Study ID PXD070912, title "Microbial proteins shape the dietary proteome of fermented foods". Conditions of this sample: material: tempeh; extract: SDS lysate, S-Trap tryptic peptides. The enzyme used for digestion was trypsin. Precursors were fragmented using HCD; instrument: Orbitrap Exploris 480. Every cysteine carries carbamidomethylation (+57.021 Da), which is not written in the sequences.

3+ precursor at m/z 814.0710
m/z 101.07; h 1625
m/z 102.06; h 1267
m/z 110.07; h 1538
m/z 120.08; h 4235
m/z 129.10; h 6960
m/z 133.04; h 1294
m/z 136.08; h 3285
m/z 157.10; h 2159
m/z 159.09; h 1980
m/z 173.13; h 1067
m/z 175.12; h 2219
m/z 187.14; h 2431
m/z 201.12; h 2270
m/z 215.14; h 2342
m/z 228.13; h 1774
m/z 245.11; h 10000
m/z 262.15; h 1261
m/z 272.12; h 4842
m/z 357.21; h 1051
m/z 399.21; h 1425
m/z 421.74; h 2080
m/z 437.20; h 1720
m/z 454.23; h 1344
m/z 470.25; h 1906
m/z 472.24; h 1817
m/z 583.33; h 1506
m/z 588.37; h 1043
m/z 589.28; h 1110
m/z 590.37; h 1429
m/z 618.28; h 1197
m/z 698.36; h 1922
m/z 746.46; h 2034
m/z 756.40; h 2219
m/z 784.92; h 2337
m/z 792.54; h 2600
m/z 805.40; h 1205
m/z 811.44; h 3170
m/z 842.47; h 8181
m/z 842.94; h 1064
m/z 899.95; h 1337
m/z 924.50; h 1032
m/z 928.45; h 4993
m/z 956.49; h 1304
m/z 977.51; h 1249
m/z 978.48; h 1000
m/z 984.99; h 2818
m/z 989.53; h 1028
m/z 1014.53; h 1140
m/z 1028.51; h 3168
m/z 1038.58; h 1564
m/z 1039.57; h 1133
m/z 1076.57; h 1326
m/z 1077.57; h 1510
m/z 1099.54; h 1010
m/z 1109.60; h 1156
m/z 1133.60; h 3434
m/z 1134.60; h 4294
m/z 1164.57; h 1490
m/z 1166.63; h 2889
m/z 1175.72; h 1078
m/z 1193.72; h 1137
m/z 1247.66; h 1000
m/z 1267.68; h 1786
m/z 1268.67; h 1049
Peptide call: GVDLSLGDDGPFTGANILDIAHSR (prob. 0.90)
PTMs: none | Chemical formula: C105H166N30O37 | Intensity explained: 47% | Backbone bonds with an ion: 19 of 23 | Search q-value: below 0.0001 | Neutral mass: 2439.191 Da | Stretches of unproven order: G1-V2, P11-F12, N16-I17
Assignments: 175.12 [y1]; 262.15 [y2]; 399.21 [y3]; 470.25 [y4]; 583.33 [y5]; 698.36 [y6]; 811.44 [y7]; 1038.58 [y9]; 1109.60 [y10]; 1166.63 [y11]; 1267.68 [y12]; 756.40 [y14 2+]; 784.92 [y15 2+]; 899.95 [y17 2+]; 928.45 [y18 2+]; 984.99 [y19 2+]; 1028.51 [y20 2+]; 157.10 [b2]; 272.12 [b3]; 472.24 [b5]; 454.23 [b5-H2O]; 129.10 [a2]; 173.13 [int LS-CO]; 201.12 [int LS]; 228.13 [int NI]; 110.07 [H immonium]; 120.08 [F immonium]
Likely also present: KLNLPILPTTTIGSFPQTVELR [z=3] - 792.54 [b7]; 842.47 [y7]; 1076.57 [y9]; 1133.60 [y10]